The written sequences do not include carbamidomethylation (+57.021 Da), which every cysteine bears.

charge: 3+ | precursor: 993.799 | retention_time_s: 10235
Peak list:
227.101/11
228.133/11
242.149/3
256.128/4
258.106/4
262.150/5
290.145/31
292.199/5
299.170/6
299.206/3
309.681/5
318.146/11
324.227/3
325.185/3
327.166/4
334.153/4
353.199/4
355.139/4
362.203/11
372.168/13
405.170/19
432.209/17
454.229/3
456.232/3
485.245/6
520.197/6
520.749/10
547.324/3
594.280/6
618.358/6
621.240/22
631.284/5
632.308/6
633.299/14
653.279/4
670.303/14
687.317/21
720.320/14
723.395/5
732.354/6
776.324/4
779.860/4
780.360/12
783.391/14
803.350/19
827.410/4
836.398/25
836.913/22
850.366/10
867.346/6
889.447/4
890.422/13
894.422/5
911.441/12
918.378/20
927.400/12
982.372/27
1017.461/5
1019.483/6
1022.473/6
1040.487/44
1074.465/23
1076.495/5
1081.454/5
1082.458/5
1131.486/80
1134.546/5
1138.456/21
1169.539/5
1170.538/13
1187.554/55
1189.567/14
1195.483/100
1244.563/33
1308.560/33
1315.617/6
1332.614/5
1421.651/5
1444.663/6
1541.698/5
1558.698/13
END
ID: LPESENLQEFWANLIGGVDM(ox)VTDDDR
Confidence in the match: very likely, 90%
Could also be: PLESENLQEFWANLIGGVDM(ox)VTDDDR (long shot, 10%)
These differ by one swap of neighbours.
Mods: oxidation on M20
Calculated mass: 2978.3604 Da
Share of listed intensity explained: 68%
Bond coverage: 18 of 25
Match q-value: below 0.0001
Neutral mass: 2978.375 Da
Order not shown by the fragments: L1-N6, W11-A12, D25-R26
Assignments for the leading candidate:
227.101	int(PE)
228.133	int(NL)
242.149	int(LQ)
258.106	int(QE)
290.145	y2
299.170	int(ANL)
334.153	int(FW)
405.170	y3
485.245	int(WANL)
520.197	y4
621.240	y5
653.279	b6-NH3
670.303	b6
720.320	y6
783.391	b7
803.350	y7-CH4SO
867.346	y7
894.422	b8-NH3
911.441	b8
918.378	y8-CH4SO
982.372	y8
1022.473	b9-H2O
1040.487	b9
1074.465	y10-CH4SO
1081.454	y9
1082.458	y9 isotope
1131.486	y11-CH4SO
1138.456	y10
1169.539	b10-H2O
1170.538	b10-NH3
1187.554	b10
1195.483	y11
1244.563	y12-CH4SO
1308.560	y12
1421.651	y13
1444.663	b12
1541.698	b13-NH3
1558.698	b13

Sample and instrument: The origin of the sample is Mus musculus. Proteolysis: trypsin. Note that the data were acquired on Q Exactive with HCD fragmentation.